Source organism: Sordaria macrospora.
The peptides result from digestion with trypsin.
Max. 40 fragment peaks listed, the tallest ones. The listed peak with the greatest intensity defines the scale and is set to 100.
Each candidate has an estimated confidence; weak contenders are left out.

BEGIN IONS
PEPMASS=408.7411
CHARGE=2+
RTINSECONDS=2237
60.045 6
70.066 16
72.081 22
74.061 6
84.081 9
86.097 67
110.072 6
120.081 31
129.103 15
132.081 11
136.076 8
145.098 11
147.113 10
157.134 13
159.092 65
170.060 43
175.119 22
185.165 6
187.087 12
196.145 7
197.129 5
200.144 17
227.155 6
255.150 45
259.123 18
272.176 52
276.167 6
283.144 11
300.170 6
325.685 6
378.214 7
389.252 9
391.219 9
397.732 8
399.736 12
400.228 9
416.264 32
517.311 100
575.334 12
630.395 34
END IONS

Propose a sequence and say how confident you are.
WLTGAIR
Confidence: secure

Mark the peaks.
175.119: y1, 416.264: y4, 517.311: y5, 630.395: y6, 300.170: b2, 272.176: a2, 399.736: prec-18^2+, 400.228: prec-17^2+, 74.061: immonium T, 86.097: immonium L/I, 159.092: immonium W

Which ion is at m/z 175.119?
At m/z 175.119: y1, corresponding to the last residue (R), charge 1+.

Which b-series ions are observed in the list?
b2.

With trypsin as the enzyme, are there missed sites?
The peptide contains none.

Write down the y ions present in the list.
y1, y4, y5 and y6.